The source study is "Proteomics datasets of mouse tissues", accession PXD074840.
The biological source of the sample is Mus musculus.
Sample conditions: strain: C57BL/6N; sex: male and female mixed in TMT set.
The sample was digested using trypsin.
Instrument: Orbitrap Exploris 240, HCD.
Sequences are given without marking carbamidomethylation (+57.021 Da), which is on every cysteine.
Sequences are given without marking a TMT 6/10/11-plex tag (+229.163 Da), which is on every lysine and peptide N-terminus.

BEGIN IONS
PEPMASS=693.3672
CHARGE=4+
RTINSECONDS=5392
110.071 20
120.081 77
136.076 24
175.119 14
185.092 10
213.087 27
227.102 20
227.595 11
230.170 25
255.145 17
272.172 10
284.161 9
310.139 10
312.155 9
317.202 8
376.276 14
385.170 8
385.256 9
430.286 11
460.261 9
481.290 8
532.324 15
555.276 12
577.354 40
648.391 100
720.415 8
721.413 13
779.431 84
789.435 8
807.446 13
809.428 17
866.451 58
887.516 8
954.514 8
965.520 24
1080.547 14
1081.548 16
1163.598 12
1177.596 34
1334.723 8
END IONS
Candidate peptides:
- SLFAMPETGIGLFPDVGGGYFLPR [0.99]
Modified residues: only the fixed ones
Formula: C128[13C]4H197N28[15N]O34S
Calculated monoisotopic mass: 2769.4403 Da
Error: -0.2 ppm
Explained intensity: 83%
Backbone bonds with an ion: 15 of 23
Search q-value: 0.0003
Protein: 3-hydroxyisobutyryl-CoA hydrolase, mitochondrial (Hibch, Q8QZS1)
Observed mass: 2769.440 Da
Order not shown by the fragments: P6-G9, I10-F13, G18-Y20
Matched peaks: 175.119 [y(1) +R], 272.172 [y(2) +P], 385.256 [y(3) +L], 532.324 [y(4) +F], 809.428 [y(7) +GGY], 866.451 [y(8) +G], 965.520 [y(9) +V], 1080.547 [y(10) +D], 1177.596 [y(11) +P], 317.202 [b(1) +S], 430.286 [b(2) +L], 577.354 [b(3) +F], 648.391 [b(4) +A], 779.431 [b(5) +M], 1163.598 [b(9)], 255.145 [y(2)-NH3], 185.092 [int PD-CO], 213.087 [int PD], 227.102 [int PE], 312.155 [int PDV], 385.170 [int PETG], 555.276 [int PETGIG], 120.081 [imm. F], 136.076 [imm. Y], 230.170 [cleaved tag], 1081.548 [y(10) M+1]